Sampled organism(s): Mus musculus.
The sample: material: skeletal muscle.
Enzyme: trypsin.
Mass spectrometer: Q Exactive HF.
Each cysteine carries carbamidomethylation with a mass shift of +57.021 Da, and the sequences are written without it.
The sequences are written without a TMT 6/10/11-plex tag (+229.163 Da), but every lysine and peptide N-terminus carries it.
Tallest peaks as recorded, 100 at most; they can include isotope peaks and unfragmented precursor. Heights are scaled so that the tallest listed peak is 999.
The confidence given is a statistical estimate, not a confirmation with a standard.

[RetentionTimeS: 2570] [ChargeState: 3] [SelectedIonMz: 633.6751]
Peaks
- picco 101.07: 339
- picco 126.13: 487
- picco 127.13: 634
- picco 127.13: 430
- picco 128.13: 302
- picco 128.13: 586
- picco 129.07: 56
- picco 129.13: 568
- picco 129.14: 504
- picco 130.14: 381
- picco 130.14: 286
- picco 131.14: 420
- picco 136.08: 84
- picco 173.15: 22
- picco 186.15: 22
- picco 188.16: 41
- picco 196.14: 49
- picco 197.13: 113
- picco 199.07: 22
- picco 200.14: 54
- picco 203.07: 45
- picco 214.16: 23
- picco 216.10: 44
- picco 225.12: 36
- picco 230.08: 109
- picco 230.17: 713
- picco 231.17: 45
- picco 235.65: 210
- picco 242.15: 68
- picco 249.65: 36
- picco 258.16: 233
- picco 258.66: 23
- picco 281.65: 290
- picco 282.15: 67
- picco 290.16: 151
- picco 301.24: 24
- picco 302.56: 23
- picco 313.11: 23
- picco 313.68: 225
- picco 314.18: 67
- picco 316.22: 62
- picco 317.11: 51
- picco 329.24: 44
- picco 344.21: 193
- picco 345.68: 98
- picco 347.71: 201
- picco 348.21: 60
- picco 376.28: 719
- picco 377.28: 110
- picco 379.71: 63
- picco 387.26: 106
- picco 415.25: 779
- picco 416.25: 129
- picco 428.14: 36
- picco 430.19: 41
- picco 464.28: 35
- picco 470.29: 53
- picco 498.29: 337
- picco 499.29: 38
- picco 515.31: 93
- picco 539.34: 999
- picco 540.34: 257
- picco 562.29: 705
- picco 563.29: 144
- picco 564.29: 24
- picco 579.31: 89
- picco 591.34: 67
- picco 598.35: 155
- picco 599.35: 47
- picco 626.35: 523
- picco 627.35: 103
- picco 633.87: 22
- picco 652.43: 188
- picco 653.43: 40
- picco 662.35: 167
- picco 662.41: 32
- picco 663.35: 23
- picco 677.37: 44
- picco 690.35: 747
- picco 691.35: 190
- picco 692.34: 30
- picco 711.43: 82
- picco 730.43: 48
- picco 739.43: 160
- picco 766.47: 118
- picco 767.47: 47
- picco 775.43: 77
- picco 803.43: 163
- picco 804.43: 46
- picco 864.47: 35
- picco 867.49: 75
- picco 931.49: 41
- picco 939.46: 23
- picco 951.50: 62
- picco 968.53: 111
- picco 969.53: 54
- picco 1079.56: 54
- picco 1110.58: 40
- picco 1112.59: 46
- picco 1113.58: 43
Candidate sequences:
1. NAM(+15.99)QIQSDNLYK: very high
PTMs: oxidation on M3 | Elemental formula: C76[13C]8H137N19[15N]2O26S | Calculated mass: 1897.9973 Da | Precursor error: +3.2 ppm | Backbone bonds with an ion: 10 of 11 | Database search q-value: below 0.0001 | From protein: Nebulin (Neb, A0A571BF58) | Measured neutral mass: 1898.003 Da
Fragment annotation:
376.28 → y1
539.34 → y2
652.43 → y3
766.47 → y4
968.53 → y6
344.21 → b1
415.25 → b2
562.29 → b3
690.35 → b4
803.43 → b5
931.49 → b6
864.47 → y5-NH3
951.50 → y6-NH3
1079.56 → y7-NH3
498.29 → b3-CH4SO
626.35 → b4-CH4SO
739.43 → b5-CH4SO
867.49 → b6-CH4SO
316.22 → a1
387.26 → a2
662.35 → a4
775.43 → a5
203.07 → int SD
214.16 → int QI-CO
216.10 → int QS
230.08 → int DN
242.15 → int QI
317.11 → int SDN
430.19 → int SDNL
101.07 → imm. Q
136.08 → imm. Y
230.17 → tag ion
126.13 → reporter
127.13 → reporter
127.13 → reporter
128.13 → reporter
128.13 → reporter
129.13 → reporter
129.14 → reporter
130.14 → reporter
130.14 → reporter
131.14 → reporter
231.17 → tag ion 13C
377.28 → y1 13C
416.25 → b2 13C
499.29 → b3-CH4SO 13C
540.34 → y2 13C
563.29 → b3 13C
627.35 → b4-CH4SO 13C
653.43 → y3 13C
663.35 → a4 13C
691.35 → b4 13C
767.47 → y4 13C
804.43 → b5 13C
969.53 → y6 13C